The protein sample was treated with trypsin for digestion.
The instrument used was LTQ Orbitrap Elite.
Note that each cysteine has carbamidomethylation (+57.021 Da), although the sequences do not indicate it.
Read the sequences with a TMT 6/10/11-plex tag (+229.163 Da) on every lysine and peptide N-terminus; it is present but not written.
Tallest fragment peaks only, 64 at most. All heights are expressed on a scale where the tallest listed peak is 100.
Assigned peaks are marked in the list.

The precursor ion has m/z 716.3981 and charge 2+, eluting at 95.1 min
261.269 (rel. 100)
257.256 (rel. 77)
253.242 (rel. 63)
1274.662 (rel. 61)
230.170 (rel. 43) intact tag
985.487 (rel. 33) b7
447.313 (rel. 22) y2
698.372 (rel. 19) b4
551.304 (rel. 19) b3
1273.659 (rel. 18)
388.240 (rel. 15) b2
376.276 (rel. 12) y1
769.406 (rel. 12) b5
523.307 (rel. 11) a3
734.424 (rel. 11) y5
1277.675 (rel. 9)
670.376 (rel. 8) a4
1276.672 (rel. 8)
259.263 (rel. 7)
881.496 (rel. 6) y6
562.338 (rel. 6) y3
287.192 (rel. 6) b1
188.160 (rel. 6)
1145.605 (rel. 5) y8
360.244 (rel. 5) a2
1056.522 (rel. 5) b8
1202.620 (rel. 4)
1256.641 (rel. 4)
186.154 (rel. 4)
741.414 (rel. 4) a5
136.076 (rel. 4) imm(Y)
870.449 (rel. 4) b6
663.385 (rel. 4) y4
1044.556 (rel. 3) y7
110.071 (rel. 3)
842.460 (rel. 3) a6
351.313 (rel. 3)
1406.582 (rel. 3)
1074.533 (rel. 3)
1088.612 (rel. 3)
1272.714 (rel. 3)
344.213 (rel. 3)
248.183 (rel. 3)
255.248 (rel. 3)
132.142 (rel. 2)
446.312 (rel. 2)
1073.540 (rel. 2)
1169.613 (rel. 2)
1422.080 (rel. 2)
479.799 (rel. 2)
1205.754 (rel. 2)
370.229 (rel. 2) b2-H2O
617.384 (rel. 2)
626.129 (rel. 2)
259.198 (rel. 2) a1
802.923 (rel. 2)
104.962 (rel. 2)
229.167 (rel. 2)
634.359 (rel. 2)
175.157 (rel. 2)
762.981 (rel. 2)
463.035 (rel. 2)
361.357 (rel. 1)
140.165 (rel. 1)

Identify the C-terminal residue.
Lysine (K)

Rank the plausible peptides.
GTYFATDAK
Assignment confidence: 99%

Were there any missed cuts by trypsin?
No.

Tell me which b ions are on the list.
b1, b2, b3, b4, b5, b6, b7 and b8.

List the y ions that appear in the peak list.
y1, y2, y3, y4, y5, y6, y7 and y8.

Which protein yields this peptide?
Poly [ADP-ribose] polymerase (MGAL_10B083871, A0A8B6CDI4), residues 925 to 933.